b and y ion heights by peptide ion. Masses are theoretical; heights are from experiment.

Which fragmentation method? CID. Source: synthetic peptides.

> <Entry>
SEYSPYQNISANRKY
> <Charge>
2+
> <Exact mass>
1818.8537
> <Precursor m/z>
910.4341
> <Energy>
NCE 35
Ion m/z, Intensity, ion
310.176, 2.5, y(2)
380.145, 4.9, b(3)
466.277, 6.2, y(3)
467.177, 9.9, b(4)
547.291, 3.7, y(9)++
564.230, 2.5, b(5)
580.320, 13.6, y(4)
628.823, 7.4, y(10)++
651.357, 23.4, y(5)
720.865, 59.3, y(12)++
727.293, 3.7, b(6)
738.389, 100.0, y(6)
755.850, 1.2, b(13)++
802.397, 70.3, y(13)++
819.897, 16.0, b(14)++
851.473, 24.7, y(7)
855.352, 4.9, b(7)
866.918, 7.4, y(14)++
965.516, 51.8, y(8)
969.395, 3.7, b(8)
1082.479, 14.8, b(9)
1093.575, 30.9, y(9)
1169.511, 3.7, b(10)
1240.548, 2.5, b(11)
1256.638, 11.1, y(10)
1353.691, 70.3, y(11)
1354.591, 35.8, b(12)
1440.723, 11.1, y(12)
1510.692, 9.9, b(13)
1603.786, 3.7, y(13)

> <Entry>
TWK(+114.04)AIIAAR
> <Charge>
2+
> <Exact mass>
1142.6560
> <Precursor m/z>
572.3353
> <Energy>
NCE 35
Ion m/z, Intensity, ion
175.119, 8.0, y(1)
246.156, 7.0, y(2)
272.184, 1.0, y(5)++
288.134, 27.0, b(2)
317.193, 30.0, y(3)
357.700, 2.0, b(5)++
414.242, 2.0, b(6)++
428.772, 51.0, y(7)++
430.277, 47.0, y(4)
485.279, 3.0, b(8)++
521.811, 24.0, y(8)++
530.272, 71.0, b(3)
543.361, 47.0, y(5)
601.309, 14.0, b(4)
614.398, 100.0, y(6)
714.393, 25.0, b(5)
827.477, 21.0, b(6)
856.536, 84.0, y(7)
898.515, 8.0, b(7)
969.552, 10.0, b(8)

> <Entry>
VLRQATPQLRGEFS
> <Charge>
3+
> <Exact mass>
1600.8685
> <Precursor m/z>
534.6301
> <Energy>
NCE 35
Ion m/z, Intensity, ion
213.160, 1.0, b(2)
253.118, 9.0, y(2)
335.206, 15.0, b(6)++
383.732, 2.0, b(7)++
439.182, 11.0, y(4)
447.761, 6.0, b(8)++
467.243, 65.0, y(8)++
504.303, 5.0, b(9)++
517.767, 4.0, y(9)++
568.357, 3.0, b(5)
582.354, 14.0, b(10)++
595.283, 5.0, y(5)
669.404, 38.0, b(6)
675.386, 32.0, b(12)++
695.365, 11.0, y(12)++
708.367, 8.0, y(6)
748.920, 100.0, b(13)++
751.907, 2.0, y(13)++
836.426, 3.0, y(7)
933.479, 17.0, y(8)

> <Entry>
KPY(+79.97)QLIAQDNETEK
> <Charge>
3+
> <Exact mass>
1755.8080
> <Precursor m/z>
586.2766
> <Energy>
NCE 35
Ion m/z, Intensity, ion
226.155, 1.0, b(2)
253.626, 2.0, y(4)++
276.155, 4.0, y(2)
299.125, 4.0, b(4)++
310.648, 2.0, y(5)++
355.667, 17.0, b(5)++
368.161, 2.0, y(6)++
377.203, 10.0, y(3)
412.209, 91.0, b(6)++
432.191, 38.0, y(7)++
447.728, 60.0, b(7)++
467.709, 100.0, y(8)++
469.185, 6.0, b(3)
506.246, 6.0, y(4)
511.757, 42.0, b(8)++
524.251, 19.0, y(9)++
569.271, 46.0, b(9)++
580.793, 4.0, y(10)++
597.243, 10.0, b(4)
620.289, 18.0, y(5)
626.292, 7.0, b(10)++
690.813, 18.0, b(11)++
710.327, 74.0, b(5)
735.316, 67.0, y(6)
741.337, 4.0, b(12)++
766.337, 11.0, y(12)++
805.859, 23.0, b(13)++
814.864, 3.0, y(13)++
823.411, 69.0, b(6)
863.374, 59.0, y(7)
894.448, 22.0, b(7)
934.411, 67.0, y(8)
1047.495, 2.0, y(9)

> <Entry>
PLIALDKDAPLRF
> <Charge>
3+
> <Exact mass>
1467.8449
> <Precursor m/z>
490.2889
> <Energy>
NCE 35
Ion m/z, Intensity, ion
211.144, 21.9, b(2)
266.666, 13.5, y(4)++
302.184, 1.0, y(5)++
322.187, 1.0, y(2)
324.228, 8.3, b(3)
395.265, 7.3, b(4)
423.745, 11.5, y(7)++
433.753, 17.7, b(8)++
435.271, 10.4, y(3)
469.271, 14.6, b(9)++
481.259, 4.2, y(8)++
508.349, 5.2, b(5)
532.324, 38.5, y(4)
537.801, 8.3, y(9)++
573.319, 33.3, y(10)++
574.340, 27.1, b(11)++
603.361, 21.9, y(5)
623.376, 10.4, b(6)
629.861, 100.0, y(11)++
652.390, 1.0, b(12)++
686.403, 24.0, y(12)++
718.388, 20.8, y(6)
751.471, 3.1, b(7)
846.483, 2.1, y(7)
937.535, 2.1, b(9)

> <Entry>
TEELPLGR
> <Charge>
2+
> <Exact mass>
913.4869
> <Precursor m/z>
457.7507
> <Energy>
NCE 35
Ion m/z, Intensity, ion
175.119, 3.0, y(1)
221.642, 1.0, y(4)++
231.098, 51.0, b(2)
232.140, 7.0, y(2)
342.706, 2.0, y(6)++
345.224, 4.0, y(3)
360.140, 28.0, b(3)
407.227, 3.0, y(7)++
442.277, 90.0, y(4)
473.224, 35.0, b(4)
555.361, 25.0, y(5)
570.277, 1.0, b(5)
683.361, 2.0, b(6)
684.404, 100.0, y(6)

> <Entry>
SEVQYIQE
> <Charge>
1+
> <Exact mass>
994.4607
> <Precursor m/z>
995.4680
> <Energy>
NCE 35
Ion m/z, Intensity, ion
316.150, 2.0, b(3)
389.203, 1.0, y(3)
444.209, 4.0, b(4)
552.266, 7.0, y(4)
607.272, 34.0, b(5)
680.325, 10.0, y(5)
720.356, 100.0, b(6)
779.393, 8.0, y(6)
848.415, 36.0, b(7)

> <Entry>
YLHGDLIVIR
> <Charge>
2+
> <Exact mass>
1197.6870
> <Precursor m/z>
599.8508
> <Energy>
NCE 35
Ion m/z, Intensity, ion
288.203, 1.0, y(2)
387.271, 4.0, y(3)
414.214, 14.0, b(3)
461.777, 100.0, y(8)++
471.235, 3.0, b(4)
500.355, 3.0, y(4)
518.319, 7.0, y(9)++
586.262, 4.0, b(5)
613.440, 6.0, y(5)
699.346, 2.0, b(6)
728.466, 6.0, y(6)
785.488, 31.0, y(7)
812.430, 3.0, b(7)
911.499, 2.0, b(8)
922.547, 11.0, y(8)
1024.583, 2.0, b(9)

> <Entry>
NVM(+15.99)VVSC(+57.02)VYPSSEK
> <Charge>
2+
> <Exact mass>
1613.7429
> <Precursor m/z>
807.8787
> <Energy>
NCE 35
Ion m/z, Intensity, ion
361.154, 11.0, b(3)
363.187, 2.0, y(3)
450.219, 4.0, y(4)
460.222, 16.0, b(4)
547.272, 100.0, y(5)
559.291, 23.0, b(5)
646.323, 7.0, b(6)
701.323, 27.0, y(12)++
710.336, 45.0, y(6)
750.857, 4.0, y(13)++
905.422, 24.0, b(8)
969.435, 20.0, y(8)
1056.467, 67.0, y(9)
1068.485, 58.0, b(9)
1155.535, 30.0, y(10)
1165.538, 3.0, b(10)
1252.570, 2.0, b(11)
1254.604, 11.0, y(11)
1339.602, 2.0, b(12)
1401.639, 7.0, y(12)
1468.645, 3.0, b(13)

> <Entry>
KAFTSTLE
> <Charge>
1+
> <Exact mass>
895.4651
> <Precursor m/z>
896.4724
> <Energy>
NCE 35
Ion m/z, Intensity, ion
347.208, 3.0, b(3)
362.192, 1.0, y(3)
448.255, 7.0, b(4)
449.224, 1.0, y(4)
535.287, 9.0, b(5)
550.272, 9.0, y(5)
636.335, 19.0, b(6)
697.340, 6.0, y(6)
749.419, 100.0, b(7)
768.377, 3.0, y(7)

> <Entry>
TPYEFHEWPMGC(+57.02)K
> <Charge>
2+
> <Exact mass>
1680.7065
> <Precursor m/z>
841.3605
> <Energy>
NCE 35
Ion m/z, Intensity, ion
307.143, 5.0, y(2)
362.171, 6.0, b(3)
364.165, 12.0, y(3)
389.672, 6.0, y(6)++
454.194, 1.0, y(7)++
491.214, 13.0, b(4)
495.205, 8.0, y(4)
522.723, 4.0, y(8)++
545.735, 4.0, b(8)++
592.258, 100.0, y(5)
594.261, 4.0, b(9)++
596.257, 12.0, y(9)++
638.282, 10.0, b(5)
659.782, 3.0, b(10)++
660.779, 17.0, y(10)++
688.292, 3.0, b(11)++
742.310, 100.0, y(11)++
768.308, 11.0, b(12)++
775.341, 14.0, b(6)
778.337, 68.0, y(6)
790.837, 42.0, y(12)++
904.384, 45.0, b(7)
907.380, 38.0, y(7)
1044.439, 59.0, y(8)
1090.463, 72.0, b(8)
1187.516, 6.0, b(9)
1191.507, 46.0, y(9)
1318.556, 15.0, b(10)
1320.550, 31.0, y(10)
1375.578, 6.0, b(11)
1483.613, 10.0, y(11)
1535.608, 7.0, b(12)

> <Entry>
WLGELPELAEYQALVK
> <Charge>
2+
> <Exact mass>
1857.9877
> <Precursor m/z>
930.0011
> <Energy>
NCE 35
Ion m/z, Intensity, ion
300.171, 5.0, b(2)
357.192, 1.0, b(3)
430.302, 1.0, y(4)
486.235, 8.0, b(4)
558.361, 2.0, y(5)
582.319, 3.0, y(10)++
599.319, 16.0, b(5)
630.845, 7.0, y(11)++
687.387, 4.0, y(12)++
721.424, 5.0, y(6)
751.909, 2.0, y(13)++
780.419, 2.0, y(14)++
825.414, 3.0, b(7)
836.961, 2.0, y(15)++
850.467, 8.0, y(7)
921.504, 13.0, y(8)
938.498, 1.0, b(8)
1009.535, 4.0, b(9)
1034.588, 5.0, y(9)
1138.578, 2.0, b(10)
1163.631, 2.0, y(10)
1260.683, 100.0, y(11)
1373.767, 13.0, y(12)
1429.700, 1.0, b(12)
1500.737, 2.0, b(13)
1559.832, 9.0, y(14)
1613.821, 1.0, b(14)
1712.889, 1.0, b(15)